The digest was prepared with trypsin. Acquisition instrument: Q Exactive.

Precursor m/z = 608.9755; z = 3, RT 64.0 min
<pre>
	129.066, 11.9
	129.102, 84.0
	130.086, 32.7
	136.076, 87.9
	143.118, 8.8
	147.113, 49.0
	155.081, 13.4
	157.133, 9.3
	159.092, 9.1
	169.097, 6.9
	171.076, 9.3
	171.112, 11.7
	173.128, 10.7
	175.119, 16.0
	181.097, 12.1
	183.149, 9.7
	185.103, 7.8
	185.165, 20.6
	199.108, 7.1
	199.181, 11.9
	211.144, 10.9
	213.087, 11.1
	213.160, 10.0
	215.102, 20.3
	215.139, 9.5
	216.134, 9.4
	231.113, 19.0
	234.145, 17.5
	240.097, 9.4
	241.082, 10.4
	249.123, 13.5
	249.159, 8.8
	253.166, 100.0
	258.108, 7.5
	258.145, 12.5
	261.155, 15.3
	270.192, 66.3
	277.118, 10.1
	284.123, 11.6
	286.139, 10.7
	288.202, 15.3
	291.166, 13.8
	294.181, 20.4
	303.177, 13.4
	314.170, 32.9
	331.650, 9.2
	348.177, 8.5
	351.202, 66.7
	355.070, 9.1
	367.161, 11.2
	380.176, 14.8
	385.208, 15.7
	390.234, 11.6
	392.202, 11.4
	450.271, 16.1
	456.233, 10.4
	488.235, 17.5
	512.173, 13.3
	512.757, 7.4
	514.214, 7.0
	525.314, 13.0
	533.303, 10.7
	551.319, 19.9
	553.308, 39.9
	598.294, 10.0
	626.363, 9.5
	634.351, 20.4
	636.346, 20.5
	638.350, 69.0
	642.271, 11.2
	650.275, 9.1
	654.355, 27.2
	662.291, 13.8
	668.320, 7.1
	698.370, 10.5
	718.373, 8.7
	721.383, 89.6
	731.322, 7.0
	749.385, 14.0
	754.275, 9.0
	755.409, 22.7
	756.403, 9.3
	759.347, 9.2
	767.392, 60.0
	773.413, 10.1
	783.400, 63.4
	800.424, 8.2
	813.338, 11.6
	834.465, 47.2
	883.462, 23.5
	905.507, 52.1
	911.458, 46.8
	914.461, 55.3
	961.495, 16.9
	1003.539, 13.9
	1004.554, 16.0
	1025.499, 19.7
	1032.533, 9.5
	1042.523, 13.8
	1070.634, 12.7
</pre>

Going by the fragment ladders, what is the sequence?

With m/z 608.9755 and charge 3+, the precursor has a neutral mass of 1823.905 Da.

y ladder, read from the C-terminal end, beginning with water plus a proton (19.018):
y1 147.113: +128.095 = K
y2 294.181: +147.068 = F
y3 351.202: +57.021 = G
y4 450.271: +99.069 = V
y5 551.319: +101.048 = T
y6 638.350: +87.031 = S
y7 767.392: +129.042 = E
y8 914.461: +147.069 = F
y9 1042.523: +128.062 = Q
From the final y ion to the whole peptide (MH+): 782.39 = unidentified residues

b series, read from the N-terminus, beginning at a proton (1.007):
b2 270.192: +269.185 = tentatively L/I + R, order unknown
b? 553.308: +283.116 = tentatively P + W, order unknown
b? 654.355: +101.047 = T
b? 783.400: +129.045 = E
b? 911.458: +128.058 = Q

These steps get as far as [269.185 Da][283.116 Da]TEQFESTVGFK, leaving the gaps open.

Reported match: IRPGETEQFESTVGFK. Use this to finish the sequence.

The gap of 269.185 is IR, calculated 269.185.
The gap of 283.116 is PGE, calculated 283.117.
The peptide's calculated mass is 1823.905 Da.

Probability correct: 0.99
What each peak is: 253.166 = b2-NH3; 129.102 = y1-H2O; 638.350 = y6; 351.202 = y3; 270.192 = b2; 783.400 = b7; 767.392 = y7; 914.461 = y8; 147.113 = y1; 911.458 = b8; 553.308 = b5; 130.086 = y1-NH3; 654.355 = b6; 883.462 = a8; 755.409 = a7; 636.346 = b6-H2O; 294.181 = y2; 551.319 = y5; 1025.499 = y9-NH3; 450.271 = y4; 175.119 = b3-H2O^2; 749.385 = y7-H2O; 1042.523 = y9; 249.123 = internal-FE-CO; 155.081 = internal-PG; 525.314 = a5; 258.145 = internal-TVG; 284.123 = internal-PGE; 392.202 = b7^2; 642.271 = internal-PGETEQ; 533.303 = y5-H2O; 456.233 = b8^2; 277.118 = internal-FE; 626.363 = a6; 240.097 = internal-EQ-H2O; 258.108 = internal-EQ; 512.757 = y9-H2O^2; 514.214 = internal-PGETE